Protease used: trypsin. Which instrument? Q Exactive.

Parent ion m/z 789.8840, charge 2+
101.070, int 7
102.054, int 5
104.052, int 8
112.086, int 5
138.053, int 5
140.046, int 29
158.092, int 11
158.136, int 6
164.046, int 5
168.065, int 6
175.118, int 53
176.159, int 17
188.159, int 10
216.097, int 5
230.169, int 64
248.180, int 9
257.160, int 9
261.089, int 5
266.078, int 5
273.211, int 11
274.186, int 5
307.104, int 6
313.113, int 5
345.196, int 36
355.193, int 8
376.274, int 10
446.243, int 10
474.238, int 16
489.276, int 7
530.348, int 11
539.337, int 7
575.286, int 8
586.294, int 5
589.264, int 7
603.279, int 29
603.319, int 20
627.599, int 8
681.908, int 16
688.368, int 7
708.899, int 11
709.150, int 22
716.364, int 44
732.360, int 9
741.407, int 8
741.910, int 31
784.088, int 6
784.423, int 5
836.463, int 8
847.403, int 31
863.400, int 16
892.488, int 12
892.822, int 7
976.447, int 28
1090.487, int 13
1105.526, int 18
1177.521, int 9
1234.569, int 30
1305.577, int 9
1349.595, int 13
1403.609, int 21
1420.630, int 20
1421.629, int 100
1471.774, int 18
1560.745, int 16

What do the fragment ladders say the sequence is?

Converting the precursor at m/z 789.8840 (2+) to neutral mass gives 1577.753 Da.

y series, C-terminal end first, starting from the mass of water plus a proton (19.018):
y1 175.118: +156.100 = R
y2 274.186: +99.068 = V
y4 489.276: +215.090 = a gap (could be N + T, or Q + S, in either order)
y5 603.319: +114.043 = N
y6 732.360: +129.041 = E
y7 863.400: +131.040 = M
y9 1105.526: +242.126 = a gap (could be E + L/I, in either order)
y10 1234.569: +129.043 = E
Mass difference, last y ion to MH+: 344.19 = D with the terminal +229.16

Stepping through the b ions from the N-terminus, beginning from a proton (1.007):
b1 345.196: +344.189 = D with the terminal +229.16
b2 474.238: +129.042 = E
b3 603.279: +129.041 = E
b4 716.364: +113.085 = L/I
b5 847.403: +131.039 = M
b6 976.447: +129.044 = E
b7 1090.487: +114.040 = N
b8 1177.521: +87.034 = S
b9 1305.577: +128.056 = Q
Delta mass, final b ion to full peptide (MH+ minus water): 255.17 = a gap (could be R + V, in either order)

Result: [+229.1629]-DEELMENSQVR, 1577.756 Da (calculated). Telling L from I takes more than these masses.

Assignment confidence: high, 99%
Annotated peaks: intact tag (230.169), y1 (175.118), b4 (716.364), b1 (345.196), b5 (847.403), y10 (1234.569), b3 (603.279), b6 (976.447), y5 (603.319), y9 (1105.526), y7 (863.400), b2 (474.238), b7 (1090.487), y1-NH3 (158.092), a2 (446.243), y6 (732.360), b9 (1305.577), y2-NH3 (257.160), b8 (1177.521), Imm-M (104.052), a3 (575.286), Imm-Q (101.070), a4 (688.368), y4 (489.276), ME internal (261.089), Imm-R-NH3 (112.086), y5-NH3 (586.294), y2 (274.186), Imm-E (102.054), SQ internal (216.097)